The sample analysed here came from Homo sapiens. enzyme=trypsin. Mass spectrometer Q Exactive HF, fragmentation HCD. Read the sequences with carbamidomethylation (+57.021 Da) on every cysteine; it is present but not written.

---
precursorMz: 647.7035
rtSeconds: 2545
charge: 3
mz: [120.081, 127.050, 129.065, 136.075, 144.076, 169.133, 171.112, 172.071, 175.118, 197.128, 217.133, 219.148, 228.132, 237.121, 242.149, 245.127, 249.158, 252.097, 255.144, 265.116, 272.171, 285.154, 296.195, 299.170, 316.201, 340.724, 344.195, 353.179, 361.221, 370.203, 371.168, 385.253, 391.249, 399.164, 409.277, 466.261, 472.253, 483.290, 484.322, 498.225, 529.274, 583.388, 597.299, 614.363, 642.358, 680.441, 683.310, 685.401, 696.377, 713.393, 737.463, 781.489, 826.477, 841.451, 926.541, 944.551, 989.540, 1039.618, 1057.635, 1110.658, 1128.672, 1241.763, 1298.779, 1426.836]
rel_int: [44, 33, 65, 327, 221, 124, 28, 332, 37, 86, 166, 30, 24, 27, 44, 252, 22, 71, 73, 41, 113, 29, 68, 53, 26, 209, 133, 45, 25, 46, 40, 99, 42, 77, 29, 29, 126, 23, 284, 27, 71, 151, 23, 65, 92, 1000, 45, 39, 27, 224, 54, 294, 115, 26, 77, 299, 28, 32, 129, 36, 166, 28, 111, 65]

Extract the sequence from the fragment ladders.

The precursor sits at m/z 647.7035 with charge 3+, so the neutral mass is 1940.089 Da.

Reading from the C-terminal end, the y series starts at water plus a proton (19.018):
y1 175.118: +156.100 = R
y2 272.171: +97.053 = P
y3 385.253: +113.082 = L/I
y4 484.322: +99.069 = V
y5 583.388: +99.066 = V
y6 680.441: +97.053 = P
y7 781.489: +101.048 = T
y8 944.551: +163.062 = Y
y9 1057.635: +113.084 = L/I
y10 1128.672: +71.037 = A
y11 1241.763: +113.091 = L/I
y12 1298.779: +57.016 = G
y13 1426.836: +128.057 = Q
Intact peptide (MH+) less the final y ion: 514.26 = an unassigned stretch

Together the steps give (514.26 Da)QGLALYTPVVLPR, with each open stretch written as its mass. Mass does not tell L from I, so L stands for either.

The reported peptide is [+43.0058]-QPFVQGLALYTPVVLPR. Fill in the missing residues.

514.26: [+43.0058]-QPFV, 514.254 by calculation
The whole peptide comes to 1940.088 Da, against 1940.089 measured.

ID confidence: 85%
Identified fragments:
imm. F 120.081
imm. Y 136.075
a1 144.076
int. PV-CO 169.133
int. GL 171.112
b1 172.071
y1 175.118
int. PV 197.128
int. PF-CO 217.133
int. VQ 228.132
int. YT-CO 237.121
int. GLA 242.149
int. PF 245.127
b2-NH3 252.097
y2-NH3 255.144
int. YT 265.116
y2 272.171
int. VQG 285.154
int. PVV 296.195
int. QGL 299.170
y6++ 340.724
int. PFV 344.195
y3 385.253
y7++ 391.249
b3-NH3 399.164
int. PVVL 409.277
int. PFVQ 472.253
y4 484.322
int. PFVQG 529.274
y5 583.388
int. PFVQGL 642.358
y6 680.441
b6-NH3 683.310
y7 781.489
y8-H2O 926.541
y8 944.551
y9-H2O 1039.618
y9 1057.635
y10-H2O 1110.658
y10 1128.672
y11 1241.763
y12 1298.779
y13 1426.836